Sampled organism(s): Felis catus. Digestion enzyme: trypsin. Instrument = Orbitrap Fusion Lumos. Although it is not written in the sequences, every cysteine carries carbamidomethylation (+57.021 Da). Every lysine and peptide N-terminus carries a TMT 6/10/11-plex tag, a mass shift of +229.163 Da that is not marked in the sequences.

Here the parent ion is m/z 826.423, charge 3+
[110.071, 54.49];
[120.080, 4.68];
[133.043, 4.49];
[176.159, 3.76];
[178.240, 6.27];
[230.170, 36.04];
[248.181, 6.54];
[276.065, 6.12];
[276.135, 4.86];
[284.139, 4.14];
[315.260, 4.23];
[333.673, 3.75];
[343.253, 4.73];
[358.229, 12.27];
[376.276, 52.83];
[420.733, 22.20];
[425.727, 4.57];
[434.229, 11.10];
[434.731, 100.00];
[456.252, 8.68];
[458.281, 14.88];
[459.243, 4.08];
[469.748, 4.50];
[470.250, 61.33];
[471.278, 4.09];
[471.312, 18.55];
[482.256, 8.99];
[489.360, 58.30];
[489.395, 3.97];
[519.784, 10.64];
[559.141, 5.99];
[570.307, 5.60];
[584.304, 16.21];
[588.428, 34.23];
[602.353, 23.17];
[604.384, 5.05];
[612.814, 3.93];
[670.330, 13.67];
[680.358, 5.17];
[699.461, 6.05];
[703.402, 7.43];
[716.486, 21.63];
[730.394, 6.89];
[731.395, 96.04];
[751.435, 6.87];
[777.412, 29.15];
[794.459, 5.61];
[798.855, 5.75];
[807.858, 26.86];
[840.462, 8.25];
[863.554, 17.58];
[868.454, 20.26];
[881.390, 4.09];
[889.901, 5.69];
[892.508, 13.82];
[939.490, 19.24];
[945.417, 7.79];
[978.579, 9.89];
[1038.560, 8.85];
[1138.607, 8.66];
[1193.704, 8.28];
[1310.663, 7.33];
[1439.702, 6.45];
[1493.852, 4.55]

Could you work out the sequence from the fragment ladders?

Precursor (3+) at m/z 826.423: neutral mass 2476.247 Da.

With water plus a proton (19.018) as the starting point, the y ladder from the C-terminus reads:
y1 376.276: +357.258 = K(+229.16)
y2 489.360: +113.084 = L/I
y3 588.428: +99.068 = V
y4 716.486: +128.058 = Q
y5 863.554: +147.068 = F
y6 978.579: +115.025 = D
y7 1138.607: +160.028 = C(+57.02)
y9 1310.663: +172.056 = maybe D + G; order not shown
y10 1439.702: +129.039 = E
Spacing between the final y ion and MH+: 1037.55 = a gap of unknown composition

The b-ion series, read from the N-terminus, with a start of 1.007 (one proton):
b1 358.229: +357.222 = Q with the terminal +229.16
b2 471.312: +113.083 = L/I
b3 602.353: +131.041 = M
b4 731.395: +129.042 = E
b5 868.454: +137.059 = H
b6 939.490: +71.036 = A
b7 1038.560: +99.070 = V

Partial sequence: QLMEHAVE(172.056 Da)CDFQVLK. I and L are not distinguished.

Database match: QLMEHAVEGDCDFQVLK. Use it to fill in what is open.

172.056: GD, 172.048 by calculation
Whole peptide: calculated 2476.250 Da, measured 2476.247.

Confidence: firm, 99%
Ions assigned:
110.07  H immonium
120.08  F immonium
133.04  C(cam) immonium
230.17  cleaved tag
276.07  internal DC
276.14  internal FQ
358.23  b1
376.28  y1
425.73  b5-H2O²⁺
434.73  b5²⁺
470.25  b6²⁺
471.31  b2
489.36  y2
519.78  b7²⁺
584.30  b8²⁺
588.43  y3
602.35  b3
612.81  b9²⁺
670.33  b10²⁺
699.46  y4-NH3
703.40  a4
716.49  y4
731.40  b4
798.86  b12-H2O²⁺
807.86  b12²⁺
840.46  a5
863.55  y5
868.45  b5
881.39  b13²⁺
939.49  b6
945.42  b14²⁺
978.58  y6
1038.56  b7
1138.61  y7
1310.66  y9
1439.70  y10